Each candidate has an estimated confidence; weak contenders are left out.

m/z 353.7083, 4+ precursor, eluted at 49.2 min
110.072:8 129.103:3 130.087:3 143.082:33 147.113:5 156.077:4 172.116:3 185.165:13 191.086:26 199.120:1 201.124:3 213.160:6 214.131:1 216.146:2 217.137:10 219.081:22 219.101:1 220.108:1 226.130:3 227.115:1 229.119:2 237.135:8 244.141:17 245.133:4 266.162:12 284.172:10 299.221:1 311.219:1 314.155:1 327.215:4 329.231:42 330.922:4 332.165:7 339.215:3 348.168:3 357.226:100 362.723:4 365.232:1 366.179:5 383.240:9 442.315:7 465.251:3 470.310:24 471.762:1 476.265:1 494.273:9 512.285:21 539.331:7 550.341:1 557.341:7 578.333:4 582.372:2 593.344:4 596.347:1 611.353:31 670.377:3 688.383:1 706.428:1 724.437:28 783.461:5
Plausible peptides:
  RSLLSMLVEVHK (0.99)
PTMs: none
Chemical formula: C62H110N18O17S
Monoisotopic mass: 1410.8017 Da
Mass error: +1.7 ppm
Share of listed intensity explained: 88%
From protein: Carboxypeptidase D (CPD, O75976)
Location: 1202-1213
Protein's organism: Homo sapiens
Peaks accounted for:
110.072 8 imm H
129.103 3 y1-H2O
130.087 3 y1-NH3
143.082 33 none
147.113 5 y1
156.077 4 none
172.116 3 none
185.165 13 internal LV-CO
191.086 26 internal SM-CO
199.120 1 none
201.124 3 internal SL
213.160 6 internal LV
214.131 1 none
216.146 2 a2
217.137 10 internal ML-CO
219.081 22 internal SM
219.101 1 none
220.108 1 none
226.130 3 b2-H2O
227.115 1 b2-NH3
229.119 2 internal VE
237.135 8 internal VH
244.141 17 b2
245.133 4 internal ML
266.162 12 y2-H2O
284.172 10 y2
299.221 1 none
311.219 1 none
314.155 1 internal LSM-H2O
327.215 4 none
329.231 42 a3
330.922 4 none
332.165 7 internal LSM
339.215 3 b3-H2O
348.168 3 internal EVH-H2O
357.226 100 b3
362.723 4 y6^2
365.232 1 y3-H2O
366.179 5 internal EVH
383.240 9 y3
442.315 7 a4
465.251 3 none
470.310 24 b4
471.762 1 y8^2
476.265 1 none
494.273 9 y4-H2O
512.285 21 y4
539.331 7 b5-H2O
550.341 1 none
557.341 7 b5
578.333 4 none
582.372 2 none
593.344 4 y5-H2O
596.347 1 none
611.353 31 y5
670.377 3 b6-H2O
688.383 1 b6
706.428 1 y6-H2O
724.437 28 y6
783.461 5 b7-H2O

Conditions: In terms of species, the sample is from Homo sapiens. The proteins were cleaved with trypsin. Peptides were fragmented with HCD.